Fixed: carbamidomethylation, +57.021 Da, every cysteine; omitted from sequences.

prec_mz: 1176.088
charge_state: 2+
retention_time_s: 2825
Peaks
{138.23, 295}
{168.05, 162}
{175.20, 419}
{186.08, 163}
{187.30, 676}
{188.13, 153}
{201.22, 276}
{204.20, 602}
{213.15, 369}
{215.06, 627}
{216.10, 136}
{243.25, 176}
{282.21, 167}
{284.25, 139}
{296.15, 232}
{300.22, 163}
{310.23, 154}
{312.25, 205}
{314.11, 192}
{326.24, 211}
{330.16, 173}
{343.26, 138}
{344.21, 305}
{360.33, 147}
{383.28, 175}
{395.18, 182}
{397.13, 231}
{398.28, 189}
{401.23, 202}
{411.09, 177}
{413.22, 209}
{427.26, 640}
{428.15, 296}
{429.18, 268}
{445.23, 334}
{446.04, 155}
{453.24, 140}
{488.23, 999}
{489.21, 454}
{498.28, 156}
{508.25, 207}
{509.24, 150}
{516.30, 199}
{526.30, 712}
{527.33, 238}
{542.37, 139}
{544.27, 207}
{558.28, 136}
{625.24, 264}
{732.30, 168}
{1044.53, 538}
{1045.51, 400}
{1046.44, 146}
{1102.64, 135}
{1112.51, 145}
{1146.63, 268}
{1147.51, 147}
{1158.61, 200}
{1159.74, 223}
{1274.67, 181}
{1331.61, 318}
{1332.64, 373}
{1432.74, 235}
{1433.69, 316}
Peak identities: y1 +R at 175.20, y3 +GK at 360.33, y4 +Q at 488.23, y9 at 1044.53, y11 +ET at 1274.67, y12 +G at 1331.61, y13 +T at 1432.74, b2 +TI at 215.06, b3 +E at 344.21, b4 +T at 445.23, b5 +V at 544.27, y3-17 at 343.26, b3-18 at 326.24, b4-18 at 427.26, b5-18 at 526.30, a2 at 187.30, a5 at 516.30, b5-18+i at 527.33, y9+i at 1045.51
Rank 1: TIETVVLYTGETPSEQDQGKR (prob. 99%)
Calculated monoisotopic mass: 2350.1652 Da
Matched intensity: 44%
Backbone bonds with an ion: 11 of 20
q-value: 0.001
Protein: Large ribosomal subunit protein bL32m (MRPL32, Q9BYC8)
Cleavage: one end was not made by the enzyme

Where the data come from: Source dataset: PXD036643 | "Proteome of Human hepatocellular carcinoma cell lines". Taxon: Homo sapiens. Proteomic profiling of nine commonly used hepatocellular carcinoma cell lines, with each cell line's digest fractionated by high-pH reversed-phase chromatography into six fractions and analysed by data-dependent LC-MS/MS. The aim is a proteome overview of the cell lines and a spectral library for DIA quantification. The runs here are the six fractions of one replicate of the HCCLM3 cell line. Sample details: run type: fraction series; strain: HCCLM3; material: cultured cells; health: hepatocellular carcinoma; medium: DMEM with 10% fetal bovine serum; extract: whole-cell lysate tryptic peptides, high-pH reversed-phase fractionated; fraction: 3. The protease used was trypsin. Acquired on Q Exactive HF with HCD. Low-resolution MS/MS; allow 0.5 m/z on fragment masses.